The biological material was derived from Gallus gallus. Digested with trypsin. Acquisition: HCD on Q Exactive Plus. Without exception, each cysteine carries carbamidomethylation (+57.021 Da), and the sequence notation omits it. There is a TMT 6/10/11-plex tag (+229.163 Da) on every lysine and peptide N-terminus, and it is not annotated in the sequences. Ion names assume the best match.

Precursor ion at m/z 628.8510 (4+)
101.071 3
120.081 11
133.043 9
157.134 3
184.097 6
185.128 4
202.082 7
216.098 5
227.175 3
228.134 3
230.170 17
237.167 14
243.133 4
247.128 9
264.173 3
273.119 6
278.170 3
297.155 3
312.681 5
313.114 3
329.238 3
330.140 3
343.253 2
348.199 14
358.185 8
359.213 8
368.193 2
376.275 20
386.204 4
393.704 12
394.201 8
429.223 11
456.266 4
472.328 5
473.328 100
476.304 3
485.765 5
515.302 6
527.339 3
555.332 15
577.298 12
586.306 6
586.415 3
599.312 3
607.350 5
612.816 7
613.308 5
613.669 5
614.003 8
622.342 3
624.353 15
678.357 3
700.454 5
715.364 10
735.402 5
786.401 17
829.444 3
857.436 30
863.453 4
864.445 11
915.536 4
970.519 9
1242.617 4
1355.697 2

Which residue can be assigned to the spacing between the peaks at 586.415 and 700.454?
Gap of 114.039 observed, consistent with residue mass 114.043 for asparagine (N).

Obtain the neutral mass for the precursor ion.
That works out to 2511.375 Da: (m/z − 1.00728) × 4.

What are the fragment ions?
- y1, 376.275
- y2, 473.328
- y2^2, 237.167
- y3, 586.415
- y4, 700.454
- y6, 915.536
- b1, 359.213
- b2, 456.266
- b3, 555.332
- b4, 715.364
- b5, 786.401
- b6, 857.436
- b7, 970.519
- a3, 527.339
- a6, 829.444
- parent-H2O^4, 624.353
- AL-CO internal, 157.134
- AL internal, 185.128
- NS internal, 202.082
- SQ internal, 216.098
- IL internal, 227.175
- LN internal, 228.134
- LE internal, 243.133
- NSA internal, 273.119
- SQN internal, 330.140
- ALNS internal, 386.204
- Imm-Q, 101.071
- Imm-C(cam), 133.043
- intact tag, 230.170

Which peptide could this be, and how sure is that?
EPVCAALNSAILESQNLPK (0.99)

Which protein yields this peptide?
RAN binding protein 10 (RANBP10, F1NUL5), residues 554 to 572.

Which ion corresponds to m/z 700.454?
Ion y4 is the peak at m/z 700.454: the last 4 residues (NLPK), charge 1+.

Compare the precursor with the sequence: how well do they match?
-0.9 ppm, based on a calculated m/z of 628.8516.